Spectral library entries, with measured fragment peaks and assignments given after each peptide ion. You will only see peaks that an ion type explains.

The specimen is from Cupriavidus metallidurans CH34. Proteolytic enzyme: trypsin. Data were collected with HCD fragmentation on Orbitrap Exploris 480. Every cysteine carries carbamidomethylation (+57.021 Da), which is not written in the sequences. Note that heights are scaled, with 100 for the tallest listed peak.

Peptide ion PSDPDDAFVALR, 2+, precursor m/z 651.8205
m=143.117 i=2 <internal-VA-CO>
m=157.097 i=22 <a2>
m=157.133 i=4 <internal-AL-CO>
m=167.081 i=7 <b2-H2O>
m=171.113 i=2 <internal-VA>
m=175.119 i=19 <y1>
m=185.092 i=22 <b2>
m=185.128 i=3 <internal-AL>
m=213.086 i=12 <internal-DP>
m=219.114 i=3 <internal-AF>
m=271.179 i=3 <y2-NH3>
m=282.108 i=20 <b3-H2O>
m=300.119 i=32 <b3>
m=328.114 i=10 <internal-DPD>
m=359.240 i=7 <y3>
m=399.150 i=3 <internal-PDDA>
m=458.309 i=6 <y4>
m=502.262 i=5 <y9++>
m=605.381 i=10 <y5>
m=676.414 i=33 <y6>
m=791.441 i=22 <y7>
m=906.470 i=16 <y8>
m=1003.519 i=100 <y9>
m=1118.547 i=15 <y10>
m=1187.574 i=3 <y11-H2O>
m=1205.577 i=28 <y11>
ID confidence: 99%